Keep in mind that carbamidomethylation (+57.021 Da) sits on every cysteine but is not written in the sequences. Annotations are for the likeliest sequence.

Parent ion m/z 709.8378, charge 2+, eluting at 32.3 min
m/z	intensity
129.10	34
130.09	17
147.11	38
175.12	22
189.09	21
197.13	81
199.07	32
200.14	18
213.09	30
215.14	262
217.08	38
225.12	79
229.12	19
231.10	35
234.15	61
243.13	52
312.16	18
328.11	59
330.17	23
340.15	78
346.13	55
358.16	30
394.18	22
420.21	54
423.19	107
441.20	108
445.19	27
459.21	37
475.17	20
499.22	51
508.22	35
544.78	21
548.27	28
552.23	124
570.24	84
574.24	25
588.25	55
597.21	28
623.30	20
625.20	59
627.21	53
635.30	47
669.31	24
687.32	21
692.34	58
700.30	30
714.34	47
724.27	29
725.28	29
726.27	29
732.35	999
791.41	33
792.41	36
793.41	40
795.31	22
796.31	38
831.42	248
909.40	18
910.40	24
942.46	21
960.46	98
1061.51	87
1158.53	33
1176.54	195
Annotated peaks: y1-H2O+ (129.10), y1-NH3+ (130.09), y1+ (147.11), internal DT-CO (189.09), internal VP (197.13), internal DT-H2O (199.07), internal TE-H2O (213.09), a2+ (215.14), internal DT (217.08), b2-H2O+ (225.12), internal ID (229.12), internal TE (231.10), y2+ (234.15), b2+ (243.13), internal DTE-H2O (328.11), a3+ (330.17), b3-H2O+ (340.15), internal DTE (346.13), b3+ (358.16), y4+ (420.21), b4-H2O+ (441.20), internal DTEV (445.19), b4+ (459.21), internal PSQGE (499.22), y5+ (548.27), b5-H2O+ (570.24), b5+ (588.25), y6+ (635.30), b6-H2O+ (669.31), b6+ (687.32), y7-H2O+ (714.34), y7+ (732.35), y8+ (831.42), y9-H2O+ (942.46), y9+ (960.46), y10+ (1061.51), y11-H2O+ (1158.53), y11+ (1176.54)
Peptide candidates:
1. EIDTEVPSQGESK (firm)
Modifications: none
Molecular formula: C58H95N15O26
Calculated monoisotopic mass: 1417.6573 Da
Cleavages seen: 10 of 12
Order not fixed by the main ion series: E1-I2, G10-E11

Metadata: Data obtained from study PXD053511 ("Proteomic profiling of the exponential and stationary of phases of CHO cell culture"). The biological source of the sample is Cricetulus griseus. Sample conditions: strain: CHO-K1GS (non-antibody producing); material: cell pellet; medium: CD FortiCHO with 4 mM L-glutamine; treatment: cycloheximide before harvest; dose: 100 µg/ml for 5 min; time: 96 h (exponential phase). The peptides come from proteins digested with trypsin. MS/MS on Orbitrap Eclipse, fragmentation by HCD.